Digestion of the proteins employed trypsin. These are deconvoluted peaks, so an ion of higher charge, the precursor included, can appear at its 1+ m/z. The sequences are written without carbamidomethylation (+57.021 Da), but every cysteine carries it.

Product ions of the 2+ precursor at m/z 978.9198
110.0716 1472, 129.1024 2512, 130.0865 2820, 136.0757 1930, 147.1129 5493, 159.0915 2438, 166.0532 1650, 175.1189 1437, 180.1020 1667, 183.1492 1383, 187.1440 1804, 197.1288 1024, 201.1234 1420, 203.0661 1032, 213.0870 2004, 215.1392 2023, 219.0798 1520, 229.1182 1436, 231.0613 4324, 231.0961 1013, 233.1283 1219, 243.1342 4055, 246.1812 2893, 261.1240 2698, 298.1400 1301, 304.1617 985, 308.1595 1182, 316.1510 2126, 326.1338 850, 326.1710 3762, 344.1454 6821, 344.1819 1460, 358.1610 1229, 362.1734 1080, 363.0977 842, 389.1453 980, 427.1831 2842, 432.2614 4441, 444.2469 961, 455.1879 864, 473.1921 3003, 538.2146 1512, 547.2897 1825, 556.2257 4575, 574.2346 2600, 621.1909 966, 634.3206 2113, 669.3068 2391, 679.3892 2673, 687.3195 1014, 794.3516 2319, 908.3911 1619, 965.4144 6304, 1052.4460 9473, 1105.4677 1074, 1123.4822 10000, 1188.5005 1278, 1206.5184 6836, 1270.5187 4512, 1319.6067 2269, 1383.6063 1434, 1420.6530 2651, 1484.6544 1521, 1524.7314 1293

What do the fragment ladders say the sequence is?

Precursor (2+) at m/z 978.9198: neutral mass 1955.825 Da.

y ladder from the C-terminus, baseline water + proton = 19.018:
y1 147.1129: +128.0951 = K
y2 246.1812: +99.0683 = V
y3 432.2614: +186.0802 = W
y4 547.2897: +115.0283 = D
y5 634.3206: +87.0309 = S
y6 794.3516: +160.0310 = C(+57.02)
y7 908.3911: +114.0395 = N
y8 965.4144: +57.0233 = G
y9 1052.4460: +87.0316 = S
y10 1123.4822: +71.0362 = A
y11 1270.5187: +147.0365 = M(+15.99)
y12 1383.6063: +113.0876 = L/I
y13 1484.6544: +101.0481 = T
Last y ion to MH+: 472.18 = a gap, left open

b-ion series, N-terminus onward, starting at 1.007 (a proton):
b2 231.0613: +230.0540 = maybe D + D
b3 344.1454: +113.0841 = L/I
b4 473.1921: +129.0467 = E
b5 574.2346: +101.0425 = T
b6 687.3195: +113.0849 = L/I

Reading, N- to C-terminus: [gap 230.0540]LETLM(+15.99)ASGNCSDWVK (unresolved stretches are given as masses). Leu and Ile weigh the same, so both are written L.

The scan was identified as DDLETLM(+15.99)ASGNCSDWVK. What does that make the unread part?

DD weighs 230.054, for the gap of 230.0540.
The whole peptide comes to 1955.824 Da, against 1955.825 measured.

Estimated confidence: 99%
Assignments:
y1-H2O 129.1024
y1-NH3 130.0865
y1 147.1129
imm. W 159.0915
internal-TL-CO 187.1440
internal-TL-H2O 197.1288
internal-DL-CO 201.1234
a2 203.0661
internal-ET-H2O 213.0870
internal-TL 215.1392
internal-M(+15.99)A 219.0798
internal-DL 229.1182
b2 231.0613
internal-ET 231.0961
internal-LE 243.1342
y2 246.1812
a3 316.1510
b3-H2O 326.1338
internal-LET-H2O 326.1710
b3 344.1454
internal-LET 344.1819
internal-DLE 358.1610
internal-TLM(+15.99) 362.1734
internal-CSD 363.0977
internal-SDW 389.1453
y3 432.2614
b4 473.1921
y4 547.2897
b5-H2O 556.2257
b5 574.2346
y5 634.3206
b6-H2O 669.3068
b6 687.3195
y6 794.3516
y7 908.3911
y8 965.4144
y9 1052.4460
y10-H2O 1105.4677
y10 1123.4822
y11-CH4SO 1206.5184
y11 1270.5187
y12-CH4SO 1319.6067
y12 1383.6063
y13-CH4SO 1420.6530
y13 1484.6544